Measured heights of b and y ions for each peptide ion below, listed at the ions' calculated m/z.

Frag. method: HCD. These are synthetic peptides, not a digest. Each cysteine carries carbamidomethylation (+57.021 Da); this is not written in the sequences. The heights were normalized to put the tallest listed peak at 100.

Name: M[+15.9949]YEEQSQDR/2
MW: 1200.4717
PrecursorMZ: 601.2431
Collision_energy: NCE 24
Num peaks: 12
175.119 8 y(1)
290.146 10 y(2)
311.106 38 b(2)
418.204 10 y(3)
440.149 30 b(3)
505.237 32 y(4)
633.295 34 y(5)
697.250 12 b(5)
762.338 63 y(6)
891.380 100 y(7)
1027.367 7 b(8)
1054.444 21 y(8)

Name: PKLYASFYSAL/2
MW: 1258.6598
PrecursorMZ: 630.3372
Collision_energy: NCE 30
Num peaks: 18
132.102 92 y(1)
203.139 100 y(2)
226.155 40 b(2)
290.171 28 y(3)
339.239 14 b(3)
404.224 6 b(7)++
453.234 11 y(4)
485.755 9 b(8)++
502.302 17 b(4)
529.271 26 b(9)++
564.790 13 b(10)++
573.340 32 b(5)
660.372 31 b(6)
807.440 59 b(7)
970.503 55 b(8)
1034.519 13 y(9)
1057.535 52 b(9)
1128.572 42 b(10)

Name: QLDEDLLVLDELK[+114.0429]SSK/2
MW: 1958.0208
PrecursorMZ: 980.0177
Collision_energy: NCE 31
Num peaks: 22
147.113 3 y(1)
234.145 6 y(2)
242.150 16 b(2)
321.177 26 y(3)
357.177 8 b(3)
486.219 7 b(4)
563.315 26 y(4)
601.246 14 b(5)
676.399 13 y(5)
714.330 20 b(6)
805.441 21 y(6)
827.415 14 b(7)
920.468 51 y(7)
926.483 9 b(8)
1033.552 100 y(8)
1039.567 2 b(9)
1132.621 83 y(9)
1245.705 47 y(10)
1358.789 16 y(11)
1473.816 8 y(12)
1602.859 4 y(13)
1717.885 8 y(14)

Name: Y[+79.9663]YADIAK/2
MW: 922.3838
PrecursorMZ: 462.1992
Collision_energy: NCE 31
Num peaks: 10
147.113 29 y(1)
218.150 51 y(2)
331.234 28 y(3)
340.684 2 y(6)++
407.100 16 b(2)
446.261 25 y(4)
478.137 4 b(3)
517.298 100 y(5)
593.164 4 b(4)
680.361 33 y(6)

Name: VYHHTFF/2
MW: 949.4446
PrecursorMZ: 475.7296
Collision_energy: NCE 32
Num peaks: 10
166.086 100 y(1)
263.139 15 b(2)
313.155 27 y(2)
319.656 15 b(5)++
400.198 59 b(3)
537.257 26 b(4)
551.261 33 y(4)
638.305 54 b(5)
688.320 45 y(5)
851.383 18 y(6)

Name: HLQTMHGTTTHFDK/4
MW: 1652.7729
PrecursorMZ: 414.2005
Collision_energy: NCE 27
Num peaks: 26
147.113 57 y(1)
251.150 54 b(2)
262.140 40 y(2)
273.637 34 y(4)++
348.502 63 y(9)+++
374.682 37 b(6)++
379.209 17 b(3)
403.192 51 b(7)++
409.208 100 y(3)
415.865 17 b(11)+++
453.719 66 y(8)++
468.551 14 y(12)+++
480.257 63 b(4)
503.230 69 b(13)+++
504.240 26 b(9)++
506.245 6 y(13)+++
522.249 94 y(9)++
546.267 69 y(4)
554.764 20 b(10)++
611.297 37 b(5)
623.293 23 b(11)++
638.293 23 y(11)++
647.315 17 y(5)
702.322 11 y(12)++
748.356 17 b(6)
906.425 20 b(8)

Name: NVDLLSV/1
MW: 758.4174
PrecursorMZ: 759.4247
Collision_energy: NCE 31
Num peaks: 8
205.118 8 y(2)
214.119 6 b(2)
318.202 3 y(3)
329.146 100 b(3)
431.286 1 y(4)
442.230 33 b(4)
555.314 4 b(5)
642.346 1 b(6)

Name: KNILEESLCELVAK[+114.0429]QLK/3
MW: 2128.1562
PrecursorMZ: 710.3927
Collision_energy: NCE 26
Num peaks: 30
147.113 25 y(1)
260.197 9 y(2)
356.229 8 b(3)
388.255 13 y(3)
400.753 17 y(6)++
457.295 17 y(7)++
544.276 9 b(9)++
601.832 21 y(9)++
608.798 43 b(10)++
630.393 31 y(4)
665.340 32 b(11)++
701.430 100 y(5)
701.890 18 y(11)++
714.874 13 b(12)++
727.398 8 b(6)
750.392 11 b(13)++
800.499 83 y(6)
814.430 15 b(7)
871.461 20 b(14)++
887.474 18 y(14)++
913.583 26 y(7)
927.515 35 b(8)
935.491 13 b(15)++
992.033 17 b(16)++
1001.038 12 y(16)++
1042.625 25 y(8)
1087.545 11 b(9)
1202.656 11 y(9)
1216.588 36 b(10)
1329.672 24 b(11)

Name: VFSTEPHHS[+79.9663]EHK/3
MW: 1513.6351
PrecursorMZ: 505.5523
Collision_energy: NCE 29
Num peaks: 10
147.113 17 y(1)
247.144 31 b(2)
284.172 12 y(2)
413.214 6 y(3)
476.195 34 y(7)++
580.213 6 y(4)
591.240 16 y(9)++
634.756 100 y(10)++
708.291 48 y(11)++
951.383 18 y(7)

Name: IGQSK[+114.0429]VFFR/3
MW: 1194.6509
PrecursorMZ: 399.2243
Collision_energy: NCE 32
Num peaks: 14
171.113 8 b(2)
175.119 24 y(1)
235.132 2 y(3)++
299.171 7 b(3)
322.187 33 y(2)
386.203 3 b(4)
405.735 2 y(5)++
449.251 3 y(6)++
469.256 100 y(3)
513.280 5 y(7)++
568.324 73 y(4)
628.341 4 b(5)
810.462 9 y(5)
897.494 27 y(6)